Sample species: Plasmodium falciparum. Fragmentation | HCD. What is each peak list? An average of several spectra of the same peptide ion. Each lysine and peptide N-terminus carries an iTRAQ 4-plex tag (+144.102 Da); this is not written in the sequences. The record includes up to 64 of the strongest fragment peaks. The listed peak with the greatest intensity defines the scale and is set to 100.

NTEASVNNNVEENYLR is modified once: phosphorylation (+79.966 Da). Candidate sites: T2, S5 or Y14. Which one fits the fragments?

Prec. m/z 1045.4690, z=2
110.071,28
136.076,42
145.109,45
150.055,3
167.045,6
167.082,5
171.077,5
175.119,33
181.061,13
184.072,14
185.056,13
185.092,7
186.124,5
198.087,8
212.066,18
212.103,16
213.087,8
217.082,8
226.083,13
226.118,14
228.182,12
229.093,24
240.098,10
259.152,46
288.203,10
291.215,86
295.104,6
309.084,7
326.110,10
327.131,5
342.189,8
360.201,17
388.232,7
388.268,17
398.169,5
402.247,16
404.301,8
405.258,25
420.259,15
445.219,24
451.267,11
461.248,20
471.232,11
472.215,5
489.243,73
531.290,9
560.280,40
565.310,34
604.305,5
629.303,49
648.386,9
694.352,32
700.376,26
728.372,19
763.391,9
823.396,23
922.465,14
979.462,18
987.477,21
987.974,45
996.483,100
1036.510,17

On the basis of b2 at 360.201, b3 at 489.243 and b4 at 560.280, the site that fits is S5, not T2. Take y4 at 565.310, y5 at 694.352 and y6 at 823.396: this evidence fits S5 and not Y14. Answer: S5 (NTEAS(ph)VNNNVEENYLR).

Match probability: 99%
Peak annotations:
imm Y: 136.076
cleaved tag: 145.109
y1: 175.119
NN internal: 229.093
b1: 259.152
y2: 288.203
b2-18: 342.189
b2: 360.201
y3: 451.267
a3: 461.248
b3-18: 471.232
b3-17: 472.215
b3: 489.243
b4: 560.280
y4: 565.310
b5-98: 629.303
y5: 694.352
b6-98: 728.372
y6: 823.396
y7: 922.465
prec-98^2: 996.483
y8: 1036.510